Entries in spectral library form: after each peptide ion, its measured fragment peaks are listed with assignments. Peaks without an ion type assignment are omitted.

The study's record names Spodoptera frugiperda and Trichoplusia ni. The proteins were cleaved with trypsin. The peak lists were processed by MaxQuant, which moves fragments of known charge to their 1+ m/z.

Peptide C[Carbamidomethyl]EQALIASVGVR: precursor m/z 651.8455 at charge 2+
133.04	10	a1
175.12	9	y1
262.09	27	a2
290.08	37	b2
313.19	3	int. QAL
331.21	8	y3
401.12	9	b3-NH3
418.14	43	b3
472.15	8	b4-NH3
489.17	32	b4
517.31	26	y5
588.35	78	y6
602.26	9	b5
701.43	100	y7
814.51	85	y8
885.55	90	y9
996.59	13	y10-NH3
1013.61	69	y10
ID confidence: very high

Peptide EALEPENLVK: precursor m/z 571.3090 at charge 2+
130.09	1	y1-NH3
147.11	4	y1
157.13	2	int. AL-CO
173.09	10	a2
183.08	5	b2-H2O
185.13	2	int. AL
201.09	15	b2
215.14	5	int. LE-CO
227.10	2	int. EP
243.13	10	int. LE
246.18	2	y2
296.16	9	b3-H2O
314.17	5	b3
341.15	6	int. PEN
359.27	2	y3
443.21	1	b4
454.23	12	int. PENL
473.31	5	y4
553.30	8	int. PENLV
602.35	3	y5
699.40	100	y6
810.44	12	y7-H2O
828.45	17	y7
941.53	13	y8
1012.57	1	y9
ID confidence: very high

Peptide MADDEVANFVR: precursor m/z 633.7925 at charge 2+
175.09	37	a2
175.12	10	y1
203.07	2	int. DD-CO
203.08	19	b2
231.06	4	int. DD
245.08	4	int. DE
274.19	4	y2
302.10	5	int. ADD
318.11	12	b3
333.16	1	int. ANF
344.14	2	int. DEV
360.10	8	int. DDE
415.13	1	b4-H2O
421.26	8	y3
431.14	5	int. ADDE
433.14	8	b4
459.18	1	int. DDEV
518.27	2	y4-NH3
535.30	17	y4
562.18	4	b5
589.31	2	y5-NH3
606.34	68	y5
705.40	52	y6
816.44	5	y7-H2O
834.45	33	y7
949.48	40	y8
1046.49	4	y9-H2O
1047.48	5	y9-NH3
1064.50	100	y9
1117.52	4	y10-H2O
1135.54	53	y10
ID confidence: very high

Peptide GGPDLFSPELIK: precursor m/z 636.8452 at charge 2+
147.11	8	y1
185.09	4	int. SP
213.09	35	int. PD
227.10	5	int. PE
260.20	5	y2
270.11	5	int. GPD
309.12	5	b4-H2O
326.17	8	int. PDL
327.13	20	b4
340.19	18	int. PEL
373.28	5	y3
412.22	22	a5
440.22	13	b5
599.38	26	y5
686.40	38	y6
833.48	100	y7
946.56	23	y8
1061.59	19	y9
1158.64	10	y10
ID confidence: very high

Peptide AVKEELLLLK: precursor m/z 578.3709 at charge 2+
129.10	37	y1-H2O
130.09	5	y1-NH3
143.12	24	a2
147.11	14	y1
171.11	6	b2
228.17	2	int. VK
242.19	2	y2-H2O
260.20	12	y2
356.22	2	int. ELL
372.18	3	int. EEL
373.28	7	y3
428.25	3	b4
484.81	11	y8-NH3^2+
485.26	4	int. EELL
486.37	3	y4
500.27	2	int. KEEL
557.29	2	b5
599.45	5	y5
670.38	4	b6
728.49	14	y6
783.46	11	b7
839.52	13	y7-H2O
857.54	48	y7
896.55	11	b8
985.63	100	y8
1009.63	3	b9
1084.70	8	y9
1155.74	42	prec
ID confidence: very high